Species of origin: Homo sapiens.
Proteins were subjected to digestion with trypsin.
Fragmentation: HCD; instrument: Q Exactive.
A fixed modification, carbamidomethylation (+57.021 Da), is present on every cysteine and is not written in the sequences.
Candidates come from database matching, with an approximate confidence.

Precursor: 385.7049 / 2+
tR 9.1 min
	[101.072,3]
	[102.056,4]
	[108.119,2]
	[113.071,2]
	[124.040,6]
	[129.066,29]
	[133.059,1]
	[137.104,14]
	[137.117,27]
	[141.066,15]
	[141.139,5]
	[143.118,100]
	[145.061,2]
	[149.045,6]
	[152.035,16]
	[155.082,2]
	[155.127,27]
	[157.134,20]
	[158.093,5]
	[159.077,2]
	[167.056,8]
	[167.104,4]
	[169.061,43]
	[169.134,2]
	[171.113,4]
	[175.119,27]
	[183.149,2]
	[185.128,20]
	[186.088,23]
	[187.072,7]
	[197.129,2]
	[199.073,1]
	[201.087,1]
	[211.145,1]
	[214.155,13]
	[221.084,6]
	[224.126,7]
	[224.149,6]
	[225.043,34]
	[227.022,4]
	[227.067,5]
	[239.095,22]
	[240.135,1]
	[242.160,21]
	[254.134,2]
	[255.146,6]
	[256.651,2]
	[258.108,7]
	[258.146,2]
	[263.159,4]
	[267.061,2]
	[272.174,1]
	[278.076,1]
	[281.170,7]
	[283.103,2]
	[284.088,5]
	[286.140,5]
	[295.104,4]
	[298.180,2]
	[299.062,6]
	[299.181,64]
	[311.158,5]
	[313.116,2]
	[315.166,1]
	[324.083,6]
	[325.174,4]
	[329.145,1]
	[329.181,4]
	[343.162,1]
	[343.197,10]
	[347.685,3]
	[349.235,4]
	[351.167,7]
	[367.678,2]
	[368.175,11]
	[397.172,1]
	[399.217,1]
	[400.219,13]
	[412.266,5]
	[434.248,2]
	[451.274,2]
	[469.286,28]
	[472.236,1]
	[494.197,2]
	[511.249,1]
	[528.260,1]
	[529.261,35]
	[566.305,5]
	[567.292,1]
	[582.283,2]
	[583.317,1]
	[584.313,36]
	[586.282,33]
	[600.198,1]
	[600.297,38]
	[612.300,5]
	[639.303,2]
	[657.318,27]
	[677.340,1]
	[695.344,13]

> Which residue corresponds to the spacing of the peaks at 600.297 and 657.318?
A difference of 57.021 is observed; it matches glycine (G), residue mass 57.021.

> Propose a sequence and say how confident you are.
LGASQER(+10.01)
Conf.: 98%

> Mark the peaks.
101.072,imm(Q)
102.056,imm(E)
143.118,a2
171.113,b2
185.128,y1
214.155,a3
329.181,b4
511.249,y4-H2O
529.261,y4
582.283,y5-H2O
586.282,b6
600.297,y5
639.303,y6-H2O
657.318,y6

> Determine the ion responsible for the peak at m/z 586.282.
What appears at m/z 586.282 is b6, namely the first 6 residues (LGASQE), charge 1+.

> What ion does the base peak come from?
m/z 143.118 is a2: the first 2 residues (LG), charge 1+, minus CO.

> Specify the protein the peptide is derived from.
Elongin-A (ELOA, Q14241), residues 222 to 228.